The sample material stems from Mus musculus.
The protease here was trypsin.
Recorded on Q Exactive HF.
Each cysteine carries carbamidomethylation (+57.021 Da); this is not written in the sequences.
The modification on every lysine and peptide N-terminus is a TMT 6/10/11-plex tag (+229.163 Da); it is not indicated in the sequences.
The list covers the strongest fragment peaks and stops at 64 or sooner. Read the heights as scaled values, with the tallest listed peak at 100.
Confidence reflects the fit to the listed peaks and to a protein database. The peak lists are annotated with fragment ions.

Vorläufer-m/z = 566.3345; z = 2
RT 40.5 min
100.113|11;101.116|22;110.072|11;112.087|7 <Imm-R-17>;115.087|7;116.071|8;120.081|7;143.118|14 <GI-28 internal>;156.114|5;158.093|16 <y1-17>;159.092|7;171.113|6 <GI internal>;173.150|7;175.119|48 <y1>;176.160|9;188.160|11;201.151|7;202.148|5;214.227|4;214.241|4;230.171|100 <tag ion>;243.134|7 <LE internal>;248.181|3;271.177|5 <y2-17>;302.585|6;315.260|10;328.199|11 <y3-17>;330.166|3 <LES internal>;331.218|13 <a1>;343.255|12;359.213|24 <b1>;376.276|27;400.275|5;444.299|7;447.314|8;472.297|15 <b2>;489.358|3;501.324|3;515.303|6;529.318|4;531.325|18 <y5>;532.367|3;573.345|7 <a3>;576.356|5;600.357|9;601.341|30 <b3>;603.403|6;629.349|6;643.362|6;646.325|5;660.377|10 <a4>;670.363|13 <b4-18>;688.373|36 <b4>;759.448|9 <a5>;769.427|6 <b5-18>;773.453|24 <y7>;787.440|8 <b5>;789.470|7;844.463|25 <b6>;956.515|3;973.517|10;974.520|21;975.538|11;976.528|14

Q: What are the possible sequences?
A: ELESVGIR
Estimated confidence: firm, 99%
Next best: -

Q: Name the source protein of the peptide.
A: Developmentally-regulated GTP-binding protein 2 (Drg2, Q9QXB9), residues 162 to 169.